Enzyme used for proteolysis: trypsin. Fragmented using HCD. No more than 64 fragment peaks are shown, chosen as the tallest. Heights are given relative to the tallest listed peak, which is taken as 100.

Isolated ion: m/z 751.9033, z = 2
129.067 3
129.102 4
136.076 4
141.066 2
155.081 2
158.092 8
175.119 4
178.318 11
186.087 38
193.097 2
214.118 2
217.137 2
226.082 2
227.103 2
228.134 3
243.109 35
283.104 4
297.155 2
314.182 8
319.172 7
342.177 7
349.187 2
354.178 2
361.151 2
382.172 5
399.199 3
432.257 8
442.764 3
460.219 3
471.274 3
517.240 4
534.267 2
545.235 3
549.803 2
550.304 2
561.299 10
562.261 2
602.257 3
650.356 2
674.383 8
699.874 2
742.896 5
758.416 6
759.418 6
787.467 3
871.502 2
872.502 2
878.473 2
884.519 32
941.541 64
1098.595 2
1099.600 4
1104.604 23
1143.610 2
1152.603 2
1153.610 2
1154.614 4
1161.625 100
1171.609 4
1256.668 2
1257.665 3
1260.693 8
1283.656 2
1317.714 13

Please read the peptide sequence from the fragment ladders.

The precursor sits at m/z 751.9033 with charge 2+, so the neutral mass is 1501.792 Da.

From the C-terminus, the y series, with water plus one proton (19.018) as its origin:
y1 175.119: +156.101 = R
y3 319.172: +144.053 = a gap, perhaps G + S
y4 432.257: +113.085 = L/I
y5 561.299: +129.042 = E
y6 674.383: +113.084 = L/I
y7 787.467: +113.084 = L/I
y8 884.519: +97.052 = P
y9 941.541: +57.022 = G
y10 1104.604: +163.063 = Y
y11 1161.625: +57.021 = G
y12 1260.693: +99.068 = V
y13 1317.714: +57.021 = G
Gap between the last y ion and the whole peptide (MH+): 185.09 = a gap, perhaps A + N, or G + Q

b ions, from the N-terminus, starting at a proton (1.007):
b2 186.087: +185.080 = a gap, perhaps A + N, or G + Q
b3 243.109: +57.022 = G
b4 342.177: +99.068 = V
b5 399.199: +57.022 = G
b6 562.261: +163.062 = Y

From these steps alone: (185.080 Da)GVGYGPLLEL(144.053 Da)R. Any L could be I.

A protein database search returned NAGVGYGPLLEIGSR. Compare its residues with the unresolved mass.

NA weighs 185.080, for the gap of 185.080.
GS weighs 144.053, for the gap of 144.053.
Its calculated mass is 1501.789 Da, and the precursor gives 1501.792.

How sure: 0.99
Annotation: y1 175.119; y3 319.172; y4 432.257; y5 561.299; y6 674.383; y7 787.467; y8 884.519; y8^2 442.764; y9 941.541; y9^2 471.274; y10 1104.604; y11 1161.625; y12 1260.693; y13 1317.714; b2 186.087; b3 243.109; b4 342.177; b5 399.199; b6 562.261; y11-18 1143.610; y13-18^2 650.356; b3-17 226.082; b5-17 382.172; b6-17 545.235; b7-17 602.257; a2 158.092; a4 314.182; a6 534.267; p-18^2 742.896; internal-AG 129.067; internal-GP 155.081; internal-GVG 214.118; internal-AGV 228.134; immonium Y 136.076